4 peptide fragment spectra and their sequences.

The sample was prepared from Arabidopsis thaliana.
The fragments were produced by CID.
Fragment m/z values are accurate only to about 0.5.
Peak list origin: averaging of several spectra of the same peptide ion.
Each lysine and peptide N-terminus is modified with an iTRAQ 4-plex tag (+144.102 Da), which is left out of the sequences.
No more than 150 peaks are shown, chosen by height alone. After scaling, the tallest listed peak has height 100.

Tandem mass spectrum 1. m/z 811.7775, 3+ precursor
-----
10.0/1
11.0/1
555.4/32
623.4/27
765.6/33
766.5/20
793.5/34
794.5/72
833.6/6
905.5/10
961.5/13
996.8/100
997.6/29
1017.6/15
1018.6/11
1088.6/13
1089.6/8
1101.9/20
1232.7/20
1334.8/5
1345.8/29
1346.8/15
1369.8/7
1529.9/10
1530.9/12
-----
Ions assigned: 555.4 is y5 | 1017.6 is y9 | 1088.6 is y10 | 623.4 is b4 | 833.6 is b6 | 961.5 is b7 | 1232.7 is b10 | 1345.8 is b11 | 1529.9 is b13 | 765.6 is b13(2+) | 996.8 is b17(2+) | 1101.9 is y20(2+) or b19(2+) | 1018.6 is y9 isotope | 1089.6 is y10 isotope | 1346.8 is b11 isotope
Best hit: SVYEPLQTGLIAIDSM(ox)IPIGR
Probability: 90%
Close rivals: none found

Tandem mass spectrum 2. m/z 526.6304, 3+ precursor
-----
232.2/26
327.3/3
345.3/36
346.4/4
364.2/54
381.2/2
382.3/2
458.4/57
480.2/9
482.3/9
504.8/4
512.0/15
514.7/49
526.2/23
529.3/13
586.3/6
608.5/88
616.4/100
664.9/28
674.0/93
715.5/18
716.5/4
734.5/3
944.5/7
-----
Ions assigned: 232.2 is y2 | 345.3 is y3 | 458.4 is y4 | 529.3 is y5 | 616.4 is y6 | 715.5 is y7 | 734.5 is b6 | 674.0 is b12(2+) | 327.3 is y3-H2O | 944.5 is b8-H2O | 608.5 is b11-H2O(2+) | 664.9 is b12-H2O(2+)
Best hit: FVQAGSEVSALLGR
Probability: 99%
Close rivals: none found

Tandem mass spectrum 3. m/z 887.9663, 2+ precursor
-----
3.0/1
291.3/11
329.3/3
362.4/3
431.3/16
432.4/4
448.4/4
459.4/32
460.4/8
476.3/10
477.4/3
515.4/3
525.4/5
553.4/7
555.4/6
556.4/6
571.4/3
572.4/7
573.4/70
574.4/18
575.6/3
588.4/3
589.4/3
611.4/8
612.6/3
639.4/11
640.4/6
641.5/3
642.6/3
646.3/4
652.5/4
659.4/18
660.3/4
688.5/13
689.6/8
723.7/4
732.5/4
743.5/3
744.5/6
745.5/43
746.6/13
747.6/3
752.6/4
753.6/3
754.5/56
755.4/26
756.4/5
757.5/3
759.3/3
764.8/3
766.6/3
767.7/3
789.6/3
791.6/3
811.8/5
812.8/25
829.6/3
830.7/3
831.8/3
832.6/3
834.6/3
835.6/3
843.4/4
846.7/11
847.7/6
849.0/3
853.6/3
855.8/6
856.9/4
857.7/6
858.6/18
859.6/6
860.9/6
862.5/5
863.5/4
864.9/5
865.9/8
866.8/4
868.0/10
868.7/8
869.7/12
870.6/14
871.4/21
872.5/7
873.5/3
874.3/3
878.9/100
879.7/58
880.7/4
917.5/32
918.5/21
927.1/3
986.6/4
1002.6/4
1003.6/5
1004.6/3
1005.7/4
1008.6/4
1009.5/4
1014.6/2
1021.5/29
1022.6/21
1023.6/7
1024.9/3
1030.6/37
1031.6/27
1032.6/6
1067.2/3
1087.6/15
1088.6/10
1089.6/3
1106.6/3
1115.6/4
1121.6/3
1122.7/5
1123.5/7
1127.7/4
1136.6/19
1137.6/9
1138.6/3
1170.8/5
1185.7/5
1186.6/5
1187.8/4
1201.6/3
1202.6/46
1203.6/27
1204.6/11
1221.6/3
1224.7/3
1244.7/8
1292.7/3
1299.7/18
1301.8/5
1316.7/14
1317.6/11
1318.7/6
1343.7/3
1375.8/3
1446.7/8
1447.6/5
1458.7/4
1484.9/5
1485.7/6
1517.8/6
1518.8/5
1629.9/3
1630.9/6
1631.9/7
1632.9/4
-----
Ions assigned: 291.3 is y1 | 362.4 is y2 | 459.4 is y3 | 573.4 is y4 | 688.5 is y5 | 745.5 is y6 | 858.6 is y7 | 1021.5 is y8 | 1136.6 is y9 | 1299.7 is y10 | 1446.7 is y11 | 1517.8 is y12 | 329.3 is b2 | 476.3 is b3 | 639.4 is b4 | 754.5 is b5 | 917.5 is b6 | 1030.6 is b7 | 1087.6 is b8 | 1202.6 is b9 | 1316.7 is b10 | 1484.9 is b12 | 555.4 is y4-H2O | 556.4 is y4-NH3 | 1003.6 is y8-H2O | 1185.7 is b9-NH3 | 448.4 is a3 | 611.4 is a4 | 1002.6 is a7 | 878.9 is p-H2O(2+) | 460.4 is y3 isotope | 477.4 is b3 isotope | 574.4 is y4 isotope | 640.4 is b4 isotope | 746.6 is y6 isotope | 755.4 is b5 isotope | 859.6 is y7 isotope | 918.5 is b6 isotope | 1022.6 is y8 isotope | 1031.6 is b7 isotope | 1088.6 is b8 isotope | 1137.6 is y9 isotope | 1186.6 is b9-NH3 isotope | 1203.6 is b9 isotope | 1317.6 is b10 isotope | 1447.6 is y11 isotope | 1485.7 is b12 isotope | 1518.8 is y12 isotope
Best hit: LAFYDYIGN(deam)NPAK
Probability: 99%
Close rivals: none found

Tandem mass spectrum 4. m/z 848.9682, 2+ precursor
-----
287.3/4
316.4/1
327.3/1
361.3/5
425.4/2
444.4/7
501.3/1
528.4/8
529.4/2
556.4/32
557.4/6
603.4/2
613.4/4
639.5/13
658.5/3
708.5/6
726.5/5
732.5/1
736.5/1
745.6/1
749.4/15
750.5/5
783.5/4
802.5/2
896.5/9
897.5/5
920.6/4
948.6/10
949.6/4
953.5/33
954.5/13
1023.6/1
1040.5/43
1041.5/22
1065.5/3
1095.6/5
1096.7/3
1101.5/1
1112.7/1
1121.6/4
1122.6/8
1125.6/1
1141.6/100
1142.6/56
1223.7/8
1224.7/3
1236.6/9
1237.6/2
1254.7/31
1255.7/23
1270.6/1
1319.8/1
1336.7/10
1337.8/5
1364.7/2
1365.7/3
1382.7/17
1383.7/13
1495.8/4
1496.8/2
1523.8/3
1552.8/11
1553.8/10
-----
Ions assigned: 361.3 is y2 | 749.4 is y5 | 896.5 is y6 | 953.5 is y7 | 1040.5 is y8 | 1141.6 is y9 | 1254.7 is y10 | 1382.7 is y11 | 1495.8 is y12 | 556.4 is b4 | 948.6 is b8 | 1095.6 is b9 | 1223.7 is b10 | 1336.7 is b11 | 1236.6 is y10-H2O | 1364.7 is y11-H2O | 1365.7 is y11-NH3 | 639.5 is b5-H2O | 726.5 is b6-H2O | 783.5 is b7-H2O | 287.3 is a2 | 528.4 is a4 | 920.6 is a8 | 557.4 is b4 isotope | 750.5 is y5 isotope | 897.5 is y6 isotope | 949.6 is b8 isotope | 954.5 is y7 isotope | 1041.5 is y8 isotope | 1096.7 is b9 isotope | 1142.6 is y9 isotope | 1224.7 is b10 isotope | 1255.7 is y10 isotope | 1337.8 is b11 isotope | 1383.7 is y11 isotope | 1496.8 is y12 isotope
Best hit: GIQITSGFFQIWR
Probability: 99%
Close rivals: none found